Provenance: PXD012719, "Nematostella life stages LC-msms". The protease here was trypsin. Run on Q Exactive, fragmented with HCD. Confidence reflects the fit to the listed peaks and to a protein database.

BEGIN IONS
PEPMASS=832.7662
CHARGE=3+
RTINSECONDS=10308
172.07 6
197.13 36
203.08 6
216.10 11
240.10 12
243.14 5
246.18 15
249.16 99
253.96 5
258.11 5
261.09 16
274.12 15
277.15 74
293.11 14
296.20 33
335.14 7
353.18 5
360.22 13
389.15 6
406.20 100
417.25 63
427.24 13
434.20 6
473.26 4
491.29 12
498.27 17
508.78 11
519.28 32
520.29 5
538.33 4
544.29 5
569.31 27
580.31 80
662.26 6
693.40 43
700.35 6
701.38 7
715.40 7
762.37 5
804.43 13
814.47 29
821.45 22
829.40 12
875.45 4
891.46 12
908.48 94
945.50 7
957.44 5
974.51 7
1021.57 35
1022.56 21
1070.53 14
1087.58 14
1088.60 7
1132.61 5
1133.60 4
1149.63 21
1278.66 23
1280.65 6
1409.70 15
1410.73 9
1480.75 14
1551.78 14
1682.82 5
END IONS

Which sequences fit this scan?
LYELPVVMAAMEQLSQIYGNVK
Confidence: firm

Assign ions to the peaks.
- 172.07: int(GN)
- 197.13: int(PV)
- 203.08: int(MA)
- 216.10: int(SQ)
- 240.10: int(EQ-H2O)
- 243.14: int(EL)
- 246.18: y2
- 249.16: a2
- 258.11: int(EQ)
- 261.09: int(ME)
- 274.12: int(MAA)
- 277.15: b2
- 293.11: int(YE)
- 296.20: int(PVV)
- 335.14: int(YGN)
- 360.22: y3
- 389.15: int(MEQ)
- 406.20: b3
- 417.25: y4
- 427.24: int(PVVM)
- 434.20: int(YGNV)
- 491.29: a4
- 498.27: int(PVVMA)
- 519.28: b4
- 569.31: int(PVVMAA)
- 580.31: y5
- 693.40: y6
- 715.40: b6
- 804.43: y7-NH3
- 814.47: b7
- 821.45: y7
- 891.46: y16 2+
- 908.48: y8
- 945.50: b8
- 1021.57: y9
- 1087.58: b10
- 1132.61: y10-NH3
- 1149.63: y10
- 1278.66: y11
- 1409.70: y12
- 1480.75: y13
- 1551.78: y14
- 1682.82: y15

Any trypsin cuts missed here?
No site was missed.